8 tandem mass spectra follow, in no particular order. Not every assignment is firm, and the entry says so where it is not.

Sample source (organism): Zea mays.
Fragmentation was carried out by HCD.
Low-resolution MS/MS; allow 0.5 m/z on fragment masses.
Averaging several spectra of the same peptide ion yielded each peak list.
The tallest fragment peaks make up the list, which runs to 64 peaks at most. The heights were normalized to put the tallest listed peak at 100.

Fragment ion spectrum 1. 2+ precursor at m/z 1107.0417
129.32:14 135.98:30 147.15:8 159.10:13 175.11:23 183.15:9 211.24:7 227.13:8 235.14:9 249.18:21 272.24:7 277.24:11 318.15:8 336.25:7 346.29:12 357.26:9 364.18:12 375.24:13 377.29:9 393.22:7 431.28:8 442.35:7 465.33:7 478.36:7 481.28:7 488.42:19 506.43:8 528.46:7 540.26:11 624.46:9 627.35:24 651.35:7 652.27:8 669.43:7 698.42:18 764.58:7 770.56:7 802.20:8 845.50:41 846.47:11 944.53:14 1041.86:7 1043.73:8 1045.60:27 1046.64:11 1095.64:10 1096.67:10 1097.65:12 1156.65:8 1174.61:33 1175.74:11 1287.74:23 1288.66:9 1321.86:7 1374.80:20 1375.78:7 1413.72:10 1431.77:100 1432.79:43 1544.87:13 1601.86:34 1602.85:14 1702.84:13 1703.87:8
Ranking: {"LYSFTGIGSLETVFASYSDR": 0.99}
PTMs: none
Fragment ions:
| m/z | ion |
|---|---|
| 1431.77 | y13 |
| 1432.79 | y13 isotope |
| 845.50 | y7 |
| 1601.86 | y15 |
| 1174.61 | y10 |
| 1045.60 | y9 |
| 627.35 | y5 |
| 1287.74 | y11 |
| 175.11 | y1 |
| 249.18 | a2 |
| 1374.80 | y12 |
| 698.42 | y6 |
| 1602.85 | y15 isotope |
| 944.53 | y8 |
| 1544.87 | y14 |
| 1702.84 | y16 |
| 346.29 | b3-H2O |
| 364.18 | b3 |
| 1046.64 | y9 isotope |
| 846.47 | y7 isotope |
| 277.24 | b2 |
| 540.26 | y4 |
| 1175.74 | y10 isotope |
| 1413.72 | y13-H2O |
| 377.29 | y3 |
| 1288.66 | y11 isotope |
| 1703.87 | y16 isotope |
| 1156.65 | y10-H2O |
| 651.35 | b6-H2O |
| 1375.78 | y12 isotope |
| 669.43 | b6 |
| 336.25 | a3 |
| 272.24 | y2-H2O |
| 764.58 | b7-H2O |

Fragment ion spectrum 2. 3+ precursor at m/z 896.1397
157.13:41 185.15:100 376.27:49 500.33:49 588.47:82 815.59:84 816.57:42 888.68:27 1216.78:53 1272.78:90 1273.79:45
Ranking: {"NLPSSDIIESTSVAGPGFVNIVLSNR": 0.60}
Fragment ions:
| m/z | ion |
|---|---|
| 1272.78 | y12 |
| 815.59 | y7 |
| 588.47 | y5 |
| 376.27 | y3 |
| 1273.79 | y12 isotope |
| 816.57 | y7 isotope |
| 157.13 | y1-H2O |

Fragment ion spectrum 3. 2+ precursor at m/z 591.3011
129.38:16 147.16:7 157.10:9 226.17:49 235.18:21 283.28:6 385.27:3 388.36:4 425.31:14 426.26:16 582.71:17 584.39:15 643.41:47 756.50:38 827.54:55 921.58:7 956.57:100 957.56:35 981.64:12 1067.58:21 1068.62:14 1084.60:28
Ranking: {"PQEALAFYSR": 0.99}
PTMs: none
Fragment ions:
| m/z | ion |
|---|---|
| 956.57 | y8 |
| 827.54 | y7 |
| 226.17 | b2 |
| 643.41 | y5 |
| 756.50 | y6 |
| 957.56 | y8 isotope |
| 1084.60 | y9 |
| 1067.58 | y9-NH3 |
| 582.71 | parent-H2O++ |
| 426.26 | b4 |
| 425.31 | y3 |
| 1068.62 | y9-NH3 isotope |
| 157.10 | y1-H2O |

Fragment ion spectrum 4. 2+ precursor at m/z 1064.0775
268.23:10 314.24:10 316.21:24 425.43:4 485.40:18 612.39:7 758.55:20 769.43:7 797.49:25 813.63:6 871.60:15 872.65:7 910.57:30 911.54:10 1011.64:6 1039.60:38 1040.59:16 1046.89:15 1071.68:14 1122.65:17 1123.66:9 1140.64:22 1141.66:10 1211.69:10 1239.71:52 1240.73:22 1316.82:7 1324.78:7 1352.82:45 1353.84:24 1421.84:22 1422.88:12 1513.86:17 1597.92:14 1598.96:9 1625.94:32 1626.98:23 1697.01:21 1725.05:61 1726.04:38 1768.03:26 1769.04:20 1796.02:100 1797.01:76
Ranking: {"QRGEETLLETVLC(cam)LVAPAK": 0.60}
Fragment ions:
| m/z | ion |
|---|---|
| 1796.02 | b16-NH3 |
| 1797.01 | b16-NH3 isotope |
| 1725.05 | b15-NH3 |
| 1239.71 | b11-NH3 |
| 1352.82 | b12-NH3 |
| 1039.60 | b9-NH3 |
| 1726.04 | b15-NH3 isotope |
| 1625.94 | b14-NH3 |
| 910.57 | b8-NH3 |
| 1768.03 | y16-H2O |
| 797.49 | b7-NH3 |
| 1353.84 | b12-NH3 isotope |
| 1626.98 | b14-NH3 isotope |
| 1240.73 | b11-NH3 isotope |
| 1140.64 | b10-NH3 |
| 758.55 | y7 |
| 1769.04 | y16-H2O isotope |
| 485.40 | y5 |
| 1040.59 | b9-NH3 isotope |
| 871.60 | y8 |
| 1071.68 | y10 |
| 314.24 | a3 |
| 911.54 | b8-NH3 isotope |
| 1141.66 | b10-NH3 isotope |
| 268.23 | b2-NH3 |
| 872.65 | y8 isotope |

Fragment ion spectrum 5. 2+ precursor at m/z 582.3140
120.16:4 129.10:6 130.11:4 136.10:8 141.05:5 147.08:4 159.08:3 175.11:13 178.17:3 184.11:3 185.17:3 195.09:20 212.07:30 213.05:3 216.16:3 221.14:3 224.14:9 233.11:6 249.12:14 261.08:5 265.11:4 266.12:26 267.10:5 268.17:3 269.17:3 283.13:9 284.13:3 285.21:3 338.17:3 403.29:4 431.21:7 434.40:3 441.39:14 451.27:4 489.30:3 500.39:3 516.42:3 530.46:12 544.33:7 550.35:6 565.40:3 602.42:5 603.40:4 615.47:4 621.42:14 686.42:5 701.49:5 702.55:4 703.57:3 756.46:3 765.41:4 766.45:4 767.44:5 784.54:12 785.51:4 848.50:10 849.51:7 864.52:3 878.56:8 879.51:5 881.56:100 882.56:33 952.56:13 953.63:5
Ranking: {"NPAPYAVLYR": 0.99}
PTMs: none
Fragment ions:
| m/z | ion |
|---|---|
| 881.56 | y7 |
| 882.56 | y7 isotope |
| 212.07 | b2 |
| 266.12 | b3-NH3 |
| 195.09 | b2-NH3 |
| 441.39 | y7++ |
| 621.42 | y5 |
| 952.56 | y8 |
| 175.11 | y1 |
| 784.54 | y6 |
| 283.13 | b3 |
| 136.10 | immonium Y |
| 550.35 | y4 |
| 767.44 | y6-NH3 |
| 953.63 | y8 isotope |
| 785.51 | y6 isotope |
| 265.11 | b3-H2O |
| 451.27 | y3 |
| 864.52 | y7-NH3 |
| 338.17 | y2 |
| 184.11 | a2 |

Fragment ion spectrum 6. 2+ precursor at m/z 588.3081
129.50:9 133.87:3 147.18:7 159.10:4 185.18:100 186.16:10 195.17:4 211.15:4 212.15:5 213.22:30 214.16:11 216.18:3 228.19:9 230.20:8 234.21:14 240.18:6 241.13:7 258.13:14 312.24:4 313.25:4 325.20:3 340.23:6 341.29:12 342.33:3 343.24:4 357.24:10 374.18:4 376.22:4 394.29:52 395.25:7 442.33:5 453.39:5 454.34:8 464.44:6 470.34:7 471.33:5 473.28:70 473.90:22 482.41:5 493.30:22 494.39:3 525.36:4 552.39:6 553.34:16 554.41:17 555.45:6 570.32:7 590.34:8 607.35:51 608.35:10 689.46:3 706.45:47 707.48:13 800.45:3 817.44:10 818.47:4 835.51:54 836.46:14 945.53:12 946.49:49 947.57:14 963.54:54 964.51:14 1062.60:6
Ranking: {"LVQEVNVC(cam)SK": 0.99}
PTMs: carbamidomethylation on C8
Fragment ions:
| m/z | ion |
|---|---|
| 185.18 | a2 |
| 473.28 | y8-H2O++ |
| 963.54 | y8 |
| 835.51 | y7 |
| 394.29 | y3 |
| 607.35 | y5 |
| 946.49 | y8-NH3 |
| 706.45 | y6 |
| 213.22 | b2 |
| 493.30 | y4 |
| 836.46 | y7 isotope |
| 964.51 | y8 isotope |
| 947.57 | y8-NH3 isotope |
| 234.21 | y2 |
| 707.48 | y6 isotope |
| 945.53 | y8-H2O |
| 341.29 | b3 |
| 817.44 | y7-H2O |
| 608.35 | y5 isotope |
| 590.34 | y5-NH3 |
| 147.18 | y1 |
| 470.34 | b4 |
| 395.25 | y3 isotope |
| 1062.60 | y9 |
| 552.39 | b5-NH3 |
| 453.39 | b4-NH3 |
| 482.41 | y8++ |
| 442.33 | a4 |
| 376.22 | y3-H2O |
| 313.25 | a3 |
| 195.17 | b2-H2O |
| 689.46 | y6-NH3 |
| 494.39 | y4 isotope |
| 216.18 | y2-H2O |

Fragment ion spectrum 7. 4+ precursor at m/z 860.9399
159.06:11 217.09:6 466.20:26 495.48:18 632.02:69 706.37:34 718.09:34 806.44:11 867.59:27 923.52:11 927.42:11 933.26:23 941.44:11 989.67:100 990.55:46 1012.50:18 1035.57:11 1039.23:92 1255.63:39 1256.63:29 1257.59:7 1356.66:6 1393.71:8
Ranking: {"NHELVLVQGM(ox)NLVDEIWGDARPNPPKEPTR": 0.90}
PTMs: oxidation on M10
Fragment ions:
| m/z | ion |
|---|---|
| 989.67 | y17++ |
| 1039.23 | y18++ |
| 632.02 | y11++ |
| 706.37 | b6 |
| 718.09 | y13++ |
| 867.59 | y15++ |
| 466.20 | a4 |
| 933.26 | b8 |
| 159.06 | immonium W |
| 806.44 | y7-H2O |
| 1035.57 | y9 |

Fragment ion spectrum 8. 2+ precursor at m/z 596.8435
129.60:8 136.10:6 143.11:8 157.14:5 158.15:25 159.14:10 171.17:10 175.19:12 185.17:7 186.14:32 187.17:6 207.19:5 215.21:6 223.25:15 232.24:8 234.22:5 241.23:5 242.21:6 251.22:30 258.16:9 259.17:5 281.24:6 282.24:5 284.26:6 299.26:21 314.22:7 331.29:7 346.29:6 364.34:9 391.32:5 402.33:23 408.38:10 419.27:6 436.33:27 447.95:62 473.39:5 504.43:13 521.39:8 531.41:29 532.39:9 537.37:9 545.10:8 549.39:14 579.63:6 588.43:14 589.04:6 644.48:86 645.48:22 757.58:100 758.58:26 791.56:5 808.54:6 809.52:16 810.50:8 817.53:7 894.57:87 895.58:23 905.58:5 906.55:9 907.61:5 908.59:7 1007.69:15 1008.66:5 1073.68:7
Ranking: {"NALHLLEAVGR": 0.99}
PTMs: none
Fragment ions:
| m/z | ion |
|---|---|
| 757.58 | y7 |
| 894.57 | y8 |
| 644.48 | y6 |
| 447.95 | y8++ |
| 186.14 | b2 |
| 531.41 | y5 |
| 436.33 | b4 |
| 758.58 | y7 isotope |
| 158.15 | a2 or y1-NH3 |
| 895.58 | y8 isotope |
| 402.33 | y4 |
| 299.26 | b3 |
| 1007.69 | y9 |
| 549.39 | b5 |
| 504.43 | y9++ |
| 175.19 | y1 |
| 408.38 | a4 |
| 232.24 | y2 |
| 521.39 | a5 |
| 314.22 | y3-NH3 |
| 331.29 | y3 |
| 281.24 | b3-H2O |
| 419.27 | b4-NH3 |
| 215.21 | y2-NH3 |
| 1008.66 | y9 isotope |
| 791.56 | b7 |
| 157.14 | y1-H2O |